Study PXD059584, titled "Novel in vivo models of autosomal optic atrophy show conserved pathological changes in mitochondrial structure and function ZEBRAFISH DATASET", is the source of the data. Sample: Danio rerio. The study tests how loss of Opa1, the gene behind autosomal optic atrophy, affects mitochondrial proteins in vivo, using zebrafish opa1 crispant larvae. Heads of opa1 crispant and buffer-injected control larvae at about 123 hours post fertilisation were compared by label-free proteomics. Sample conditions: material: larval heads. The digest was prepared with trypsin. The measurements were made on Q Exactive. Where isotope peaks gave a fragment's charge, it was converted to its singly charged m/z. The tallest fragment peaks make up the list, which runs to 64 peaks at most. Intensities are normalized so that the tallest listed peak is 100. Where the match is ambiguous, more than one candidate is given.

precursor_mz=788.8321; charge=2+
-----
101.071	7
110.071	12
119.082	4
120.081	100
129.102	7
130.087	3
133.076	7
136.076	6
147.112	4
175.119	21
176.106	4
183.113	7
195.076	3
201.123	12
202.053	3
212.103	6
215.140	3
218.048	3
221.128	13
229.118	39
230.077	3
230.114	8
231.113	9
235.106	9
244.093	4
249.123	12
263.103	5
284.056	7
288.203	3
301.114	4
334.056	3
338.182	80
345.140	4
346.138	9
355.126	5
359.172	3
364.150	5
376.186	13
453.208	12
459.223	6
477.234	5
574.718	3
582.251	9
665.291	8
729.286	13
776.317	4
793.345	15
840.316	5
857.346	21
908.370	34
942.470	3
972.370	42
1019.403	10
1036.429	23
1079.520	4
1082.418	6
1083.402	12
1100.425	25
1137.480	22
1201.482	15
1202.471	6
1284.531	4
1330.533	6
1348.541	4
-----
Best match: LDFTQDQM[Oxidation]EDYR, very strong
Modified residues: oxidation on M8; Elemental formula: C66H97N17O26S; Share of listed intensity explained: 84%; Bonds covered: 10 of 11
Fragment matches: 120.081 (immonium F); 338.182 (y2); 972.370 (y7); 229.118 (b2); 908.370 (y7-CH4SO); 1100.425 (y8); 1036.429 (y8-CH4SO); 1137.480 (y9-CH4SO); 857.346 (y6); 175.119 (y1); 793.345 (y6-CH4SO); 1201.482 (y9); 376.186 (b3); 221.128 (int. FT-CO); 729.286 (y5); 201.123 (a2); 249.123 (int. FT); 1083.402 (y8-NH3); 453.208 (y3); 582.251 (y4); 235.106 (int. DF-CO); 231.113 (int. FT-H2O); 346.138 (int. DFT-H2O); 230.114 (int. TQ); 665.291 (y5-CH4SO); 101.071 (immonium Q); 136.076 (immonium Y); 459.223 (b4-H2O); 1082.418 (y8-H2O); 212.103 (int. TQ-H2O); 1330.533 (y10-H2O); 477.234 (b4); 840.316 (y6-NH3); 263.103 (int. DF); 364.150 (int. DFT); 345.140 (int. TQD); 244.093 (int. QD); 1348.541 (y10)